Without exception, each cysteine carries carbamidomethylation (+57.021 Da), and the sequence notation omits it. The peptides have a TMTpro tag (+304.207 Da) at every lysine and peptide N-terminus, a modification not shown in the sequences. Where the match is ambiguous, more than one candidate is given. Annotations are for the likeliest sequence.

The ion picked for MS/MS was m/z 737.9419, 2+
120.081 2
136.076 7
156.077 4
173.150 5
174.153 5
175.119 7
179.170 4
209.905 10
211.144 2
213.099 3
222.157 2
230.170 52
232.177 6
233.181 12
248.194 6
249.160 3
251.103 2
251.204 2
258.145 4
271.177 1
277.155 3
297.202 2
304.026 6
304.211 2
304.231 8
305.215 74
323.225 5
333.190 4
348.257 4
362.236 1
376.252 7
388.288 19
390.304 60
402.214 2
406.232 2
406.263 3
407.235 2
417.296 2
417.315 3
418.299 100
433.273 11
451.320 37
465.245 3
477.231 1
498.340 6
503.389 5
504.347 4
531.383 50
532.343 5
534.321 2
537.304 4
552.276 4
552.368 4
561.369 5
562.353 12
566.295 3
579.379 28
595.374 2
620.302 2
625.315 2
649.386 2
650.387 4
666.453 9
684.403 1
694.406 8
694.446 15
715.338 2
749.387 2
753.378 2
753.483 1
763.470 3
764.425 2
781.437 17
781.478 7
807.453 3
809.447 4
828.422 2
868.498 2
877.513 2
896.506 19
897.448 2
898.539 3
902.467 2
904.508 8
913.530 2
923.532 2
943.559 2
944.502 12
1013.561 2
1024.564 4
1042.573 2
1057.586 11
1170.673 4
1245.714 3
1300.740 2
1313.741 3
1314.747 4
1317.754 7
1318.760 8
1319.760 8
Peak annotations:
136.08: immonium Y
249.16: internal-LY-CO
251.10: internal-YS
277.16: internal-LY
305.22: cleaved tag
390.30: a_1
418.30: b_1
451.32: y_1
503.39: a_2
531.38: b_2
561.37: y_2-H2O
562.35: y_2-NH3
579.38: y_2
666.45: a_3
694.41: y_3
694.45: b_3
753.48: a_4
763.47: b_4-H2O
781.44: y_4
781.48: b_4
896.51: b_5
944.50: y_5
1024.56: b_6
1057.59: y_6
Sequence: ILYSDQK (0.99)
Modified residues: only the fixed ones
Theoretical neutral mass: 1473.8688 Da
Matched intensity: 59%
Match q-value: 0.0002
Protein's organism: Rattus norvegicus
Residues whose order the peaks leave open: none

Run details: This sample is of Rattus norvegicus origin. Conditions of this sample: strain: Wistar (RjHan:WI), male; material: liver; fraction: 1. Protease used: trypsin. These are HCD spectra acquired on Q Exactive HF.